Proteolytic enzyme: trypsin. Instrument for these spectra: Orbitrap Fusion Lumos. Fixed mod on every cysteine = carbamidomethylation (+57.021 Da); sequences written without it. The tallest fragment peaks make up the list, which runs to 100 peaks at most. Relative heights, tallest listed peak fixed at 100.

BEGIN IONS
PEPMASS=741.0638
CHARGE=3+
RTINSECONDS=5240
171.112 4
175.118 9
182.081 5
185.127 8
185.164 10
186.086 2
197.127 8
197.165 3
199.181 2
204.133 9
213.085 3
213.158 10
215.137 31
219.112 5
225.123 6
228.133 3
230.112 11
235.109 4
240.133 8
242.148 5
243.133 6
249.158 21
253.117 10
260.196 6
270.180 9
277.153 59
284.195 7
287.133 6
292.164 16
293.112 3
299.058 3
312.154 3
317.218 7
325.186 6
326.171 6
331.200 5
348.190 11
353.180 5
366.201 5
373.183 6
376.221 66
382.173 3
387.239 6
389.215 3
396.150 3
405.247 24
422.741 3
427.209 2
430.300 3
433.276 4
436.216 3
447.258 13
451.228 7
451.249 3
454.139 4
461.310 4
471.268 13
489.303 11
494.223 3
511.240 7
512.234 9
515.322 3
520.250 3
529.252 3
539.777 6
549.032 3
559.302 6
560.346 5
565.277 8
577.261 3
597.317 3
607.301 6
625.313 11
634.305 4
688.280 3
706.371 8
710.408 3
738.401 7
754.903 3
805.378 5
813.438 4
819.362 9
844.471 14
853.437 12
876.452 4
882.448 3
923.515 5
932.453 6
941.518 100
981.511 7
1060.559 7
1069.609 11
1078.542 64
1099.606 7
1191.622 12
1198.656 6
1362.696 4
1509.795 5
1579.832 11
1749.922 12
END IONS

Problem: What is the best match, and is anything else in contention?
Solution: ELTQGIAFYEKPPTSELLGK (99%)

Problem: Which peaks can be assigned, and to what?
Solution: y2 = 204.133, y3 = 317.218, y4 = 430.300, y8 = 844.471, y8++ = 422.741, y9 = 941.518, y9++ = 471.268, y10 = 1069.609, y11 = 1198.656, y13++ = 754.903, y14 = 1579.832, y16 = 1749.922, b2 = 243.133, b5 = 529.252, y9-H2O = 923.515, y18-NH3++ = 981.511, b2-H2O = 225.123, b3-H2O = 326.171, b5-H2O = 511.240, b5-NH3 = 512.234, b6-NH3 = 625.313, a2 = 215.137, GIA internal = 242.148, LLG internal = 284.195, TQG internal = 287.133, AFY internal = 382.173, GIAF internal = 389.215
Probable second peptide in the scan: YKIPQFFSPDLK, charge 2, m/z 741.90; its peaks: y2 = 260.196, b2 = 292.164, b3 = 405.247, y5 = 559.302, y6 = 706.371, y7 = 853.437